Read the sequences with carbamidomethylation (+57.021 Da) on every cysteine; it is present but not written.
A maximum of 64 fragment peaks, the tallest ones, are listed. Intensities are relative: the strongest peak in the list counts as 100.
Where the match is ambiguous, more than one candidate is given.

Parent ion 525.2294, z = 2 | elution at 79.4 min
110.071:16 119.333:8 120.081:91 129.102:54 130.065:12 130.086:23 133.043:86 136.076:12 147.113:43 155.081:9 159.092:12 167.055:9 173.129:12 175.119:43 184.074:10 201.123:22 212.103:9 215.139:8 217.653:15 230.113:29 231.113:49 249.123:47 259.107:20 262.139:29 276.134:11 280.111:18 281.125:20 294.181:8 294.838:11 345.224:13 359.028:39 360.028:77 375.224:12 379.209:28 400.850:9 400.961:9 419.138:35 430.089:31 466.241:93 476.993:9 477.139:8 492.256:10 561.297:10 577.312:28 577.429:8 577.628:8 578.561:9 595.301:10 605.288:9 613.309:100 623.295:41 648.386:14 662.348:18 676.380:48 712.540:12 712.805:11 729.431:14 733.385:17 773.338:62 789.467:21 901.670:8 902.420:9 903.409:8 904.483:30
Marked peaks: 175.119 [y1]; 379.209 [y3]; 466.241 [y4]; 613.309 [y5]; 773.338 [y6]; 595.301 [y5-H2O]; 259.107 [b2-H2O]; 419.138 [b3-H2O]; 249.123 [a2]; 120.081 [imm(F)]; 133.043 [imm(C(cam))]
Proposed peptide: EFCFSGFR (very high)
Formula: C48H64N12O13S; Theoretical neutral mass: 1048.4437 Da; Mass error: +0.6 ppm; Share of listed intensity explained: 38%; Backbone bonds with an ion: 5 of 7
Another precursor seems to contribute: GFKPVSLLATTDAVR, charge 3, m/z 525.64; its peaks: 345.224 [y3]; 561.297 [y5]; 662.348 [y6]; 729.431 [b7]; 733.385 [y7]

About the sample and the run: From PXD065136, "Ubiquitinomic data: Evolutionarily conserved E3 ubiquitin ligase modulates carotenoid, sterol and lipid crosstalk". Sample: Phaffia rhodozyma. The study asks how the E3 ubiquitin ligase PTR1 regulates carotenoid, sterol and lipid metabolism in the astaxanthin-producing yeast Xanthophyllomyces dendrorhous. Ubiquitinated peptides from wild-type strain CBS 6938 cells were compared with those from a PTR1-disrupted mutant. Recorded for this sample: strain: CBS 6938; material: cells; time: 12 h culture; extract: K-ε-GG ubiquitin remnant peptide enrichment. The peptides come from proteins digested with trypsin. Tandem mass spectra were obtained on Q Exactive HF-X by means of HCD fragmentation.